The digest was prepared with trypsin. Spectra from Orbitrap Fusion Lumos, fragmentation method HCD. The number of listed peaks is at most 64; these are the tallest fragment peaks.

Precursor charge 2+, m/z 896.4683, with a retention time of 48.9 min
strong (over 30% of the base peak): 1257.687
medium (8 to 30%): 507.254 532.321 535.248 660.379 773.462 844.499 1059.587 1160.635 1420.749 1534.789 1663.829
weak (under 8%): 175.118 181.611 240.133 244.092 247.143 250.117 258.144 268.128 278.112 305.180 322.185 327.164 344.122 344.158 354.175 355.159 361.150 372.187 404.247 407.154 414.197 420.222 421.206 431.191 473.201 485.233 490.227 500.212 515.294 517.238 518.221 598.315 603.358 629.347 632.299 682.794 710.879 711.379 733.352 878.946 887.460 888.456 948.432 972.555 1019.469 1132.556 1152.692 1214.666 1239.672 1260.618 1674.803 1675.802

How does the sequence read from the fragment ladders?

The 2+ precursor ion, m/z 896.4683, has neutral mass 1790.922 Da.

Stepping through the y ions from the C-terminus, beginning from water plus a proton (19.018):
y1 175.118: +156.100 = R
y2 322.185: +147.067 = F
y4 532.321: +210.136 = a gap, perhaps L/I + P
y5 603.358: +71.037 = A
y6 660.379: +57.021 = G
y7 773.462: +113.083 = L/I
y8 844.499: +71.037 = A
y9 972.555: +128.056 = Q
y10 1059.587: +87.032 = S
y11 1160.635: +101.048 = T
y12 1257.687: +97.052 = P
y13 1420.749: +163.062 = Y
y14 1534.789: +114.040 = N
y15 1663.829: +129.040 = E
How far from the last y ion to MH+? 128.10 = K

b ladder as read from the N-terminus, with a proton (1.007) as the base:
b2 258.144: +257.137 = a gap, perhaps E + K, or R + T
b3 372.187: +114.043 = N
b4 535.248: +163.061 = Y
b5 632.299: +97.051 = P
b6 733.352: +101.053 = T
b8 948.432: +215.080 = a gap, perhaps N + T, or Q + S
b9 1019.469: +71.037 = A
b10 1132.556: +113.087 = L/I
b ion 1260.618: +128.062 = a gap, perhaps Q, or A + G

These singly charged ions give only part of the sequence: KENYPTSQALGA{210.136}FR. L stands for leucine or isoleucine, which have the same mass.

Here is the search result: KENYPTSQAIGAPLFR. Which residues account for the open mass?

210.136 Da is PL, whose residues add up to 210.137.
Its calculated mass is 1790.932 Da, and the precursor gives 1790.922.

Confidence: firm, 99%
Fragment matches:
175.118	y1
322.185	y2
532.321	y4
603.358	y5
660.379	y6
773.462	y7
844.499	y8
972.555	y9
1059.587	y10
1160.635	y11
1257.687	y12
629.347	y12(2+)
1420.749	y13
710.879	y13(2+)
1534.789	y14
1663.829	y15
258.144	b2
372.187	b3
535.248	b4
632.299	b5
733.352	b6
948.432	b8
1019.469	b9
1132.556	b10
1260.618	b12
515.294	y4-NH3
1239.672	y12-H2O
240.133	b2-H2O
354.175	b3-H2O
355.159	b3-NH3
517.238	b4-H2O
518.221	b4-NH3
507.254	a4
887.460	parent-H2O(2+)
244.092	internal EN
250.117	internal NY-CO
278.112	internal NY
407.154	internal ENY
414.197	internal PTSQ
485.233	internal PTSQA
598.315	internal PTSQAI